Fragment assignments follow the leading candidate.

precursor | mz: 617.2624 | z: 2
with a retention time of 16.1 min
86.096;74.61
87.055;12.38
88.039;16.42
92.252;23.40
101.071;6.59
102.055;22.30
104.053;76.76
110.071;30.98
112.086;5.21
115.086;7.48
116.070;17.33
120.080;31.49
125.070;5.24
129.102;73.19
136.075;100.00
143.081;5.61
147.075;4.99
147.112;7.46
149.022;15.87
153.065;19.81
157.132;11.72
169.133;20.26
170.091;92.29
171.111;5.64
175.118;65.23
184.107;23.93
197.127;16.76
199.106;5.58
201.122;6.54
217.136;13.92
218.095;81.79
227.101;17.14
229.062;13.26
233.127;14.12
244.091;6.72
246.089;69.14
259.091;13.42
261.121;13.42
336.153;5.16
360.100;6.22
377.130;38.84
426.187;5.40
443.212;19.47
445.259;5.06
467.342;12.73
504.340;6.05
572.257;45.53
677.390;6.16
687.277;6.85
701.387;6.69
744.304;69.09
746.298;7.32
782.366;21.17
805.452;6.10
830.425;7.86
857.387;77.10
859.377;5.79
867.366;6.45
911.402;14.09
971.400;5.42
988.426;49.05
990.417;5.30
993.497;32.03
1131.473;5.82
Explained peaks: y1 +R = 175.118, y3 +HM = 443.212, y4 +E = 572.257, y5 +D = 687.277, y6 +G = 744.304, y7 +L = 857.387, y8 +M = 988.426, b2 +NM = 246.089, b3 +M = 377.130, y3-NH3 = 426.187, y8-NH3 = 971.400, b2-NH3 = 229.062, b3-NH3 = 360.100, a1 = 87.055, a2 = 218.095, internal-LG = 171.111, imm. L/I = 86.096, imm. D = 88.039, imm. E = 102.055, imm. M = 104.053, imm. H = 110.071, imm. R-NH3 = 112.086
First choice: NMMLGDEHMR, 0.99
PTMs: none
Molecular formula: C48H80N16O16S3
Monoisotopic mass: 1232.5100 Da
Precursor error: +0.2 ppm
Share of listed intensity explained: 52%
Backbone bonds with an ion: 7 of 9
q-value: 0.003
Precursor neutral mass: 1232.510 Da

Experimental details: Three runs acquired in data-dependent mode are present. Cleavage enzyme: trypsin. Fragmentation | HCD.